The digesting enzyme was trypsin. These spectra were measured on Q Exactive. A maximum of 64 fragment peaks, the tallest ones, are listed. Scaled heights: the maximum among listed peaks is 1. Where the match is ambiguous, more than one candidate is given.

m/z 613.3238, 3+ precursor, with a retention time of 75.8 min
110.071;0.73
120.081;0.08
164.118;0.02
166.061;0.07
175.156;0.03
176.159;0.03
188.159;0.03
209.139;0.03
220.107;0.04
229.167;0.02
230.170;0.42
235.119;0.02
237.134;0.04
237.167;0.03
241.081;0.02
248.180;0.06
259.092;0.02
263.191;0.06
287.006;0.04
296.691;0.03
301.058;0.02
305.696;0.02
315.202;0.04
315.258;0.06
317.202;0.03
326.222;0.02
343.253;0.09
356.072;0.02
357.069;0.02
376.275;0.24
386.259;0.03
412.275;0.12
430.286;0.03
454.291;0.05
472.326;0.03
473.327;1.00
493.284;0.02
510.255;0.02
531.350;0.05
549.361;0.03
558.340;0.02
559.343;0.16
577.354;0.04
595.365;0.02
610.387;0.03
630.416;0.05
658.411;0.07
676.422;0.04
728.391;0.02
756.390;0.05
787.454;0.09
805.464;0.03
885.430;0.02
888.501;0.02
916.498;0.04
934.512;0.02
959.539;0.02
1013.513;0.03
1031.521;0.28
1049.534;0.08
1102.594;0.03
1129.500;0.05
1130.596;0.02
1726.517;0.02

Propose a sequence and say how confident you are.
1. [TMT6plex]-IS[Phospho]FVEEDVHPK[TMT6plex]: 0.99

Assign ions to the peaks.
110.071 [immonium H]; 120.081 [immonium F]; 209.139 [int(VH-CO)]; 230.170 [tag ion]; 235.119 [int(HP)]; 237.134 [int(VH)]; 237.167 [y2^2]; 241.081 [int(EE-H2O)]; 259.092 [int(EE)]; 305.696 [y3^2]; 315.258 [a1]; 343.253 [b1]; 376.275 [y1]; 412.275 [b2-H3PO4]; 473.327 [y2]; 510.255 [b2]; 559.343 [b3-H3PO4]; 610.387 [y3]; 658.411 [b4-H3PO4]; 728.391 [a4]; 756.390 [b4]; 787.454 [b5-H3PO4]; 885.430 [b5]; 916.498 [b6-H3PO4]; 1031.521 [b7-H3PO4]; 1129.500 [b7]; 1130.596 [b8-H3PO4]

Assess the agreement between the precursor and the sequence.
m/z calculated: 613.3216. Resulting error: +3.6 ppm.